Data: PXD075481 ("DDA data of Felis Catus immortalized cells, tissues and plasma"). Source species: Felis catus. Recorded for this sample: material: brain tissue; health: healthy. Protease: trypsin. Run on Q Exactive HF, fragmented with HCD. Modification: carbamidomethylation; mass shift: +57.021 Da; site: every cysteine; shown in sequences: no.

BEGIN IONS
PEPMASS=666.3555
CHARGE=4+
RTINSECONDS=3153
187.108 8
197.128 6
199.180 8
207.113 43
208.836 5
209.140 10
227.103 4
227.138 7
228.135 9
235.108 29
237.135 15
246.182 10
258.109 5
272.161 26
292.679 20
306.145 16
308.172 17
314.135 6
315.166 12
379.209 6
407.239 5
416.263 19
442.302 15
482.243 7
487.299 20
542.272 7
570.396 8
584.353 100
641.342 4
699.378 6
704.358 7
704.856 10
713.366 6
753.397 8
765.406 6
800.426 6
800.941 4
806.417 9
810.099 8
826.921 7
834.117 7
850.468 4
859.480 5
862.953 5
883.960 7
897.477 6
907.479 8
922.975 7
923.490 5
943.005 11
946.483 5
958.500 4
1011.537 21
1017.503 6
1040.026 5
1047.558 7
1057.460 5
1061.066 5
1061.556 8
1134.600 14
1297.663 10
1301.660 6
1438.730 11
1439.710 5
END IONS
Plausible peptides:
- YAAVHVHANVAHRPELPTDPAGALR [firm, 99%]
Modifications: none
Theoretical neutral mass: 2661.3888 Da
Intensity explained: 64%
Backbone bonds with an ion: 17 of 24
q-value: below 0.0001
Source protein: PPM-type phosphatase domain-containing protein (PPM1F, A0ABI8A8B7)
Location: 208-232
Taxon: Felis catus
Precursor neutral mass: 2661.393 Da
What each peak is:
y_6	584.35
a_2	207.11
b_2	235.11
y_19^2+	1011.54
y_6^2+	292.68
y_5	487.30
y_4	416.26
internal-AVH	308.17
b_3	306.15
internal-VH	237.14
y_18^2+	943.01
internal-VH-28	209.14
y_23^3+	810.10
y_17^2+	907.48
y_21^3+	753.40
b_5	542.27
b_9^2+	482.24
b_17-18^2+	922.98
b_15^2+	826.92
internal-PTD	314.14
internal-AAVH	379.21
y_9	897.48
y_14^2+	765.41
y_7	699.38
y_8	800.43
internal-AVHV	407.24
b_17-17^2+	923.49
b_19^2+	1040.03
y_20^2+	1061.07
b_6	641.34
internal-PE	227.10
y_16^2+	850.47
y_15^2+	800.94